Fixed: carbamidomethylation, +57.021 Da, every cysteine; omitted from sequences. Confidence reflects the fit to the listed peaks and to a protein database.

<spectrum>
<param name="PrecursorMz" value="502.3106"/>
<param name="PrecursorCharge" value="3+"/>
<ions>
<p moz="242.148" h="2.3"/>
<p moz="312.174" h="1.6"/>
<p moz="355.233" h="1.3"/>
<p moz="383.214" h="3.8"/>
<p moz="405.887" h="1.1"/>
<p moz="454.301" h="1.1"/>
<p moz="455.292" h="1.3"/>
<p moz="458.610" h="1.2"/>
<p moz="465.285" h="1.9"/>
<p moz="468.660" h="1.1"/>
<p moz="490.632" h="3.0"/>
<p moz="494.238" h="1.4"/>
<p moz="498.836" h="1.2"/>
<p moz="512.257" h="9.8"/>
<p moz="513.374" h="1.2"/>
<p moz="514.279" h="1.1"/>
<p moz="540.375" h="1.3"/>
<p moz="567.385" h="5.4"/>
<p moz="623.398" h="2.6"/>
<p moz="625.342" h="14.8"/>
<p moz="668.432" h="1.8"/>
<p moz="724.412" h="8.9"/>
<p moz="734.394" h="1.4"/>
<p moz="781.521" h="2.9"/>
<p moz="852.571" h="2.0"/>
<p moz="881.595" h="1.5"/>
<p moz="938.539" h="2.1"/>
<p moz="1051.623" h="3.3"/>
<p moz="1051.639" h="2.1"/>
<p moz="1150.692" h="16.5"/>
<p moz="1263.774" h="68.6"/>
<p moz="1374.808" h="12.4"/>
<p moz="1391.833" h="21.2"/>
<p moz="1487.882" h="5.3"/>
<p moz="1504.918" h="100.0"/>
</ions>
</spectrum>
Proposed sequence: IQLVLK(+86.04)VIEAHR, very likely, 90%
Formula: C69H121N19O18
Explained intensity: 90%
Bond coverage: 10 of 11
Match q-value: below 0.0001
Protein match: Heat shock 70 kDa protein 4L (Hspa4l, P48722)
Location: 709-720
Peaks accounted for:
242.148: b2+
312.174: y2+
355.233: b3+
383.214: y3+
454.301: b4+
512.257: y4+
540.375: LVLK(+86.04) internal
567.385: b5+
625.342: y5+
724.412: y6+
781.521: b6+
938.539: y7+
1051.623: y8+
1150.692: y9+
1263.774: y10+
1374.808: y11-NH3+
1391.833: y11+
1504.918: prec+

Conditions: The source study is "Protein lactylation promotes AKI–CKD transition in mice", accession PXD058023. The sample derives from Mus musculus. The sample: material: kidney. enzyme=trypsin. Spectra from timsTOF Pro. These are deconvoluted peaks, so an ion of higher charge, the precursor included, can appear at its 1+ m/z.